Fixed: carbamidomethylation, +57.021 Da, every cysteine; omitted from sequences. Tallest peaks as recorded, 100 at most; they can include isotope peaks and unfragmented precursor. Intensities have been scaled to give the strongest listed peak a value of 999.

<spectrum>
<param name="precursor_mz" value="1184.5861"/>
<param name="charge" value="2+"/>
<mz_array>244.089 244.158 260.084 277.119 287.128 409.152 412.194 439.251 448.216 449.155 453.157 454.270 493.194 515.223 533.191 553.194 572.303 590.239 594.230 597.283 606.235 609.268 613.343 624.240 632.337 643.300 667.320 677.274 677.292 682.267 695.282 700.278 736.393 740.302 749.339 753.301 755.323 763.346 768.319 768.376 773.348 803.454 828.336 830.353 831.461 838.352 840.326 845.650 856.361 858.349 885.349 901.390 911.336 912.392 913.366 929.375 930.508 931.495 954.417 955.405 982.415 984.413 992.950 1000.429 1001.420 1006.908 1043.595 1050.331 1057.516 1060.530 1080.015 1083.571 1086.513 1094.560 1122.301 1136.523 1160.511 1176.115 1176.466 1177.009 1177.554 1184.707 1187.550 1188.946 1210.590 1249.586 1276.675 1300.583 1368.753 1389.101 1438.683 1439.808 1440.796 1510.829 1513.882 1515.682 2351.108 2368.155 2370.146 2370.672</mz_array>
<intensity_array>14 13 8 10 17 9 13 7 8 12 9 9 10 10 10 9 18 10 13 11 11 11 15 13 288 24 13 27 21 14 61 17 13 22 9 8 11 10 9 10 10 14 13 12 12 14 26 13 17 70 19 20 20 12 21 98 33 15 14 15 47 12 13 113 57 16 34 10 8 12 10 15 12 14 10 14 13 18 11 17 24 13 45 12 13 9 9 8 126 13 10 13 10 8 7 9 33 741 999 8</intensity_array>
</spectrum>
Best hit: TFCGSAAYAAPEVLQGIPYQPK, 0.90
Chemical formula: C108H162N26O32S
Calculated mass: 2367.1569 Da
Precursor error: +0.3 ppm
Share of listed intensity explained: 27%
Stretches of unproven order: T1-F2, G4-A6, P11-V13, Q15-I17, P18-K22
Fragment matches:
| m/z | ion |
|---|---|
| 632.34 | y5 |
| 930.51 | y8 |
| 1043.60 | y9 |
| 1368.75 | y12 |
| 1439.81 | y13 |
| 1510.83 | y14 |
| 1060.53 | y20(2+) |
| 409.15 | b3 |
| 624.24 | b6 |
| 695.28 | b7 |
| 858.35 | b8 |
| 929.38 | b9 |
| 1000.43 | b10 |
| 1438.68 | b14 |
| 606.24 | b6-H2O |
| 677.27 | b7-H2O |
| 840.33 | b8-H2O |
| 982.42 | b10-H2O |
| 830.35 | a8 |
| 901.39 | a9 |

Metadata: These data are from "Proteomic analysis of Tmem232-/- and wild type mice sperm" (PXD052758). The sample comes from Mus musculus. Experimental condition: material: sperm from caudal epididymis; time: 8 weeks old; multiplexed genotypes: Tmem232 knockout and wild type. Enzyme used for proteolysis: trypsin. For these measurements the instrument was timsTOF Pro. The software merged each recognised isotope cluster into one peak at charge 1.